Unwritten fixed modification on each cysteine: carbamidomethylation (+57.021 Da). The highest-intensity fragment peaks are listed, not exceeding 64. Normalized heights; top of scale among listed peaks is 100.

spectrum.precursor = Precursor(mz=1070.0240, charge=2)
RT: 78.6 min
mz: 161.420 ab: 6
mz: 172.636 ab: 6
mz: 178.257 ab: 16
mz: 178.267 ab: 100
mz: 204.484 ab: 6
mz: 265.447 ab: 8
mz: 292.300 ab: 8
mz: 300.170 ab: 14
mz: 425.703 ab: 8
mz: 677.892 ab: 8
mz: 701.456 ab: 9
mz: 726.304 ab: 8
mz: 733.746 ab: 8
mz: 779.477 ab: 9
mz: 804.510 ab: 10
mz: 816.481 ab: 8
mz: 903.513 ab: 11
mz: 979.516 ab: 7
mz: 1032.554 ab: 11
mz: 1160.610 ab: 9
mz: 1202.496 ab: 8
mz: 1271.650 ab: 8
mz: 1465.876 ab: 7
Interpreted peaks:
* 300.17 = b2
* 701.46 = y7
* 816.48 = y8
* 903.51 = y9
* 1032.55 = y10
* 1160.61 = y11
* 1271.65 = y12-NH3
Ranked matches:
- LWYCDLQQESN(+0.98)GITGILK | 90%
PTMs: deamidation on N11; Elemental formula: C95H147N23O31S; Intensity explained: 24%; Bonds covered: 6 of 17; From protein: Prolyl endopeptidase (PREP, A0A096NAZ8); Precursor neutral mass: 2138.033 Da; Order not fixed by the main ion series: L1-W2, Y3-Q7, G12-K18

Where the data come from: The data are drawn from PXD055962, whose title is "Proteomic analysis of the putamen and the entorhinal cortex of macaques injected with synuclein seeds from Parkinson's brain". Putamen and entorhinal cortex patches lysed in RIPA; 5 µg protein short SDS-PAGE, in-gel trypsin digestion, peptide extraction; label-free LC-MS/MS on Orbitrap Fusion Lumos. Conditions of this sample: organism: Papio (baboon). The protease used was trypsin. Recorded with HCD fragmentation (instrument: Orbitrap Fusion Lumos).